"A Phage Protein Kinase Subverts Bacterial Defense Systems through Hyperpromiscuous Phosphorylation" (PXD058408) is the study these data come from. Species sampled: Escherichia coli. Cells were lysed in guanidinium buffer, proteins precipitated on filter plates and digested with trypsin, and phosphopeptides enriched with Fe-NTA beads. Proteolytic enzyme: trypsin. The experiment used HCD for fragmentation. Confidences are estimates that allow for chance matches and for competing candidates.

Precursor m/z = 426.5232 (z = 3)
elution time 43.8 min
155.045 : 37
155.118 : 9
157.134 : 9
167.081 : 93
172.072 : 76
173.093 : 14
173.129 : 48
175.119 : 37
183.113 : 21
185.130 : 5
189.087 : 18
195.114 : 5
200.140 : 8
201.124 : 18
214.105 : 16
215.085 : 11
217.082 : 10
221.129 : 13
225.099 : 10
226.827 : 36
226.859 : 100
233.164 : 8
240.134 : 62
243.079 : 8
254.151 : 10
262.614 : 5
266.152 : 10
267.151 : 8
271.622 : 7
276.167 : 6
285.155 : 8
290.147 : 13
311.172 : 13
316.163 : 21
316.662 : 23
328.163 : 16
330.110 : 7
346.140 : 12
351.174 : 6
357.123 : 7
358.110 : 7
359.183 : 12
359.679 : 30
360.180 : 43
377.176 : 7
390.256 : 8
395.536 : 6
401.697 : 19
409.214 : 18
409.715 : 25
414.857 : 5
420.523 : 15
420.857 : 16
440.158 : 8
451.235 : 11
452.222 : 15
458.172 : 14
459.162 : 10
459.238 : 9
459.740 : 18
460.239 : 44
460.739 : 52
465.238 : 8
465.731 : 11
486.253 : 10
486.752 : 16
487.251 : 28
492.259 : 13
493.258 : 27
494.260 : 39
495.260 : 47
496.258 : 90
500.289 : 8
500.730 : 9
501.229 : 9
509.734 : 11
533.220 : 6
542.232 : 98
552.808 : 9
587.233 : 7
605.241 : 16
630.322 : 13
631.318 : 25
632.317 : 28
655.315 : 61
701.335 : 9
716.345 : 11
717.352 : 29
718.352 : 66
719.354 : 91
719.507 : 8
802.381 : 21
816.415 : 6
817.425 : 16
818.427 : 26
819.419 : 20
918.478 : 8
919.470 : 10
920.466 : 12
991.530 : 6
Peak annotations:
| m/z | ion |
|---|---|
| 175.119 | y1+ |
| 214.105 | y3++ |
| 243.079 | b2-NH3+ |
| 262.614 | y4-H2O++ |
| 271.622 | y4++ |
| 290.147 | y2+ |
| 328.163 | y5++ |
| 357.123 | b3-H2O+ |
| 358.110 | b3-NH3+ |
| 401.697 | y6++ |
| 420.523 | precursor-H2O+++ |
| 420.857 | precursor-NH3+++ |
| 452.222 | y7++ |
| 458.172 | b4-H2O+ |
| 459.162 | b4-NH3+ |
| 500.730 | y8-H2O++ |
| 501.229 | y8-NH3++ |
| 509.734 | y8++ |
| 542.232 | y4+ |
| 605.241 | b5-H2O+ |
| 655.315 | y5+ |
| 802.381 | y6+ |
Best hit: QMDTFIDHDR
How sure: high
Competing matches: -
Modified residues: none | Formula: C53H80N16O19S | Theoretical neutral mass: 1276.5506 Da | Backbone bonds with an ion: 8 of 9 | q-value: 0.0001 | From protein: Ribonucleoside-diphosphate reductase 1 subunit alpha (nrdA, P00452) | Residues: 130-139 | Neutral mass: 1276.548 Da | Order not shown by the fragments: Q1-M2